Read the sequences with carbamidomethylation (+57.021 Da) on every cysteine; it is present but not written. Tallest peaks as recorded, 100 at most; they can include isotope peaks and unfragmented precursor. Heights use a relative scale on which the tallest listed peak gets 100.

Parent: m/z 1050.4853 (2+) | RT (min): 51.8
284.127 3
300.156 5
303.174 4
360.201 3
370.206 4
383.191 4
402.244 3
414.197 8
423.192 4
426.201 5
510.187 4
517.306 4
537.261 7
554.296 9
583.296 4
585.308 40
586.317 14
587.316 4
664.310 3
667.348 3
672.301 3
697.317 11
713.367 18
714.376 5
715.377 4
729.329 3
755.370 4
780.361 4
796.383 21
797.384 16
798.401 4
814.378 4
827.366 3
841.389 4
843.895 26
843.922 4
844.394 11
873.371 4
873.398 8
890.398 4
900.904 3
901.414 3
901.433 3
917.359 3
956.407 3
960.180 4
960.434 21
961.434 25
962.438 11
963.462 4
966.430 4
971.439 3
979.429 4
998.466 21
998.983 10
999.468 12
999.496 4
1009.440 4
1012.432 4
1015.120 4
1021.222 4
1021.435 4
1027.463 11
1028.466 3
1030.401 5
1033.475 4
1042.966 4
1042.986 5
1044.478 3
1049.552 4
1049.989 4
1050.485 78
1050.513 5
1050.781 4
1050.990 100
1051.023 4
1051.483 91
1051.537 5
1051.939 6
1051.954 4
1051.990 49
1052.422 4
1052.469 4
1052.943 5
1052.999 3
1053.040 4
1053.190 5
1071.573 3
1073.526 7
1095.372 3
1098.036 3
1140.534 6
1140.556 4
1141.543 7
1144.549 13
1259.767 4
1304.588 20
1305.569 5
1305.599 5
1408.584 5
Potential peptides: {"AVENPADVCAISCQPQGQR": "99%"}
Elemental formula: C84H138N28O31S2 | Mass error: +1.7 ppm | Backbone bonds with an ion: 12 of 18
Ions assigned:
- precursor++ 13C, 1050.990
- precursor++ 13C2, 1051.483
- precursor++, 1050.485
- y5, 585.308
- y15++, 843.895
- y8 13C, 961.434
- b8, 796.383
- y8, 960.434
- y11, 1304.588
- y6, 713.367
- b8 13C, 797.384
- y5 13C, 586.317
- y10, 1144.549
- y15++ 13C, 844.394
- b7, 697.317
- b10, 1027.463
- y8 13C2, 962.438
- b4, 414.197
- y7, 873.398
- y9++, 537.261
- b11 13C, 1141.543
- y9, 1073.526
- b11, 1140.534
- y6 13C, 714.376
- b3, 300.156
- y11 13C, 1305.599
- internal-PADV, 383.191
- y2, 303.174
- y5 13C2, 587.316
- y6 13C2, 715.377
- b10-H2O, 1009.440
- y3, 360.201
- y16++ 13C, 901.414
- y16++, 900.904
- b10 13C, 1028.466
- b9, 956.407

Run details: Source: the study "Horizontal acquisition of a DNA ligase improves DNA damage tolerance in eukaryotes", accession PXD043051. Sample organism: Adineta vaga. Sample details: material: whole animal soluble protein extract. Protease for the digest: trypsin. Instrument used: timsTOF Pro.